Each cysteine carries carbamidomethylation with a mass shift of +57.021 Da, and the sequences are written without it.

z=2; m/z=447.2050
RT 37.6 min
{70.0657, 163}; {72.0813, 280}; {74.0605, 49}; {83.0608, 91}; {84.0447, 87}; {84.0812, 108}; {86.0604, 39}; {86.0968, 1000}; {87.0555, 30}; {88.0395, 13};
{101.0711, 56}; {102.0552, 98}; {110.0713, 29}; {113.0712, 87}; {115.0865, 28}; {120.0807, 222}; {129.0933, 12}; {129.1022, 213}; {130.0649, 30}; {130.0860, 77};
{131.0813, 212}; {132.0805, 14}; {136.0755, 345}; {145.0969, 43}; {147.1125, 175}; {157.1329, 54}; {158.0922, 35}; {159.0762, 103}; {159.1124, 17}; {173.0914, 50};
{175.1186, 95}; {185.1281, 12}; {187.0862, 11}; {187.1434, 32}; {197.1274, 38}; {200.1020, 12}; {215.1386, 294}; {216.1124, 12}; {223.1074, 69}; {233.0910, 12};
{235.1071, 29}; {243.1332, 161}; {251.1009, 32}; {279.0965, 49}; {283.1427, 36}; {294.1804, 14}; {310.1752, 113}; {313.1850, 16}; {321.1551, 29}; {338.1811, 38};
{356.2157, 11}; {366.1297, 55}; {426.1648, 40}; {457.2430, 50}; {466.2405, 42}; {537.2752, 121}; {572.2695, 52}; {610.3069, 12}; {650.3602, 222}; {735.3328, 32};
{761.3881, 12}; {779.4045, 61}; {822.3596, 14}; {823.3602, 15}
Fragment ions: immonium K-NH3 (84.0812), immonium D (88.0395), immonium F (120.0807), y_1-H2O (129.1022), y_1-NH3 (130.0860), a_2 (131.0813), immonium Y (136.0755), y_1 (147.1125), b_2 (159.0762), y_2 (310.1752), SYD internal (366.1297), YDF internal (426.1648), y_3 (457.2430), y_4 (572.2695), y_5 (735.3328), y_6 (822.3596), y_6 iso1 (823.3602)
Leading candidate: ASYDFYK
Est. probability: 99%
PTMs: none; Precursor error: -1.4 ppm; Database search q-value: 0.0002
Probable co-eluting peptide: LELAQYR, 2+, precursor 446.75. Ions: y_1 (175.1186), b_2 (243.1332), y_2 (338.1811), b_3 (356.2157), y_3 (466.2405), y_4 (537.2752), y_5 (650.3602), y_6 (779.4045)

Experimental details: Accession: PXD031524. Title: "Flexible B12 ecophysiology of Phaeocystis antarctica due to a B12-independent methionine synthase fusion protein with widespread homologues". Sample: Phaeocystis antarctica. The study examines how the Antarctic haptophyte Phaeocystis antarctica responds to a matrix of iron and vitamin B12 conditions, testing whether it requires B12. Cultures were analysed by label-free shotgun proteomics with proteogenomics, which detected a B12-independent methionine synthase fusion protein (MetE-fusion). The protein sample was treated with trypsin for digestion. The experiment used Q Exactive as its mass spectrometer.